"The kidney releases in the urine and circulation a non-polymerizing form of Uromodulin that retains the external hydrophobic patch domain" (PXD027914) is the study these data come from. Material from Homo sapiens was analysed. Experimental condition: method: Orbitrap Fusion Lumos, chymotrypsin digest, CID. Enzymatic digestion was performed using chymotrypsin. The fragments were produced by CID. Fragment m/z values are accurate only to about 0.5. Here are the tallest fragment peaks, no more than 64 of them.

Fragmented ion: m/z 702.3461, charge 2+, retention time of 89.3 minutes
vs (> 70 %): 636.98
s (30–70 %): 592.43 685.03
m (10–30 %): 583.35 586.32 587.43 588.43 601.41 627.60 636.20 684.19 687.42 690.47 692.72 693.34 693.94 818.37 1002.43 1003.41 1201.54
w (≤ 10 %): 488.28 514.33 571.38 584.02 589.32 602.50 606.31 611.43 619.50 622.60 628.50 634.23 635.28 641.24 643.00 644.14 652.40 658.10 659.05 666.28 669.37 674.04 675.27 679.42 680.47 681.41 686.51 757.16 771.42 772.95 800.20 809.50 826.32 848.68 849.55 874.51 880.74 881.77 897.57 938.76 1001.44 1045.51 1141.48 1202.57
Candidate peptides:
1) MQGGLVGNDETVAL 0.75
2) other 0.25
Measured neutral mass: 1402.678 Da
Peak annotations: [(514.33, "y5-H2O"), (586.32, "b6"), (693.34, "p-H2O²⁺"), (818.37, "y8"), (1001.44, "b10"), (1201.54, "b12"), (1202.57, "b12 13C")]